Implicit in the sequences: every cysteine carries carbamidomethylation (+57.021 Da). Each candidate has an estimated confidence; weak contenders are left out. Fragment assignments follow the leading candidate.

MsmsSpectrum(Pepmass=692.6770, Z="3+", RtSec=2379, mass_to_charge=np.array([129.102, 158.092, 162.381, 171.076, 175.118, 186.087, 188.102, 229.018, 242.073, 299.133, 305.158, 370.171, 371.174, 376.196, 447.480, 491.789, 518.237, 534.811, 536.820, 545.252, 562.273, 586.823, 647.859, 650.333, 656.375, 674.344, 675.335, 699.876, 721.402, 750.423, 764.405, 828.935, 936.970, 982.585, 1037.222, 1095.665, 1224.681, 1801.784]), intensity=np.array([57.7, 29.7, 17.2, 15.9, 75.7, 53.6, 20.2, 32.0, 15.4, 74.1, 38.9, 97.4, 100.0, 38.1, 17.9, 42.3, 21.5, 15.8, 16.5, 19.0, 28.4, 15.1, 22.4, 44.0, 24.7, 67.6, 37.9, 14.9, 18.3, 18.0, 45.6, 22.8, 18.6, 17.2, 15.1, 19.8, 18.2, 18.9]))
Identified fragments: b9 = 982.585, b9^2+ = 491.789, b10 +I = 1095.665, b12^2+ +ES = 656.375, b13^2+ +S = 699.876, b14^2+ +E = 764.405, b15^2+ +E = 828.935, b17^2+ +TD = 936.970, y2-18 = 186.087, b12-17^2+ = 647.859
Shortlist:
#1 KQLRSGALQIESSEETDQG	0.90
Modified residues: none
Elemental formula: C84H142N26O35
Calculated mass: 2075.0131 Da
Cleavages seen: 7 of 18
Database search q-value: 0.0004
From protein: Isoform PTPS-MEA of Receptor-type tyrosine-protein phosphatase S (PTPRS, Q13332-2)
Protein's organism: Homo sapiens
Observed mass: 2075.009 Da

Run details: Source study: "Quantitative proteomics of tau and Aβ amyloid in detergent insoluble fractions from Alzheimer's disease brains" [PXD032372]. Sampled organism(s): Homo sapiens. Sample conditions: material: frontal cortex; clinical group: Alzheimer's disease. Protease used: Lys-N. Instrument: Orbitrap Eclipse; fragmentation: HCD.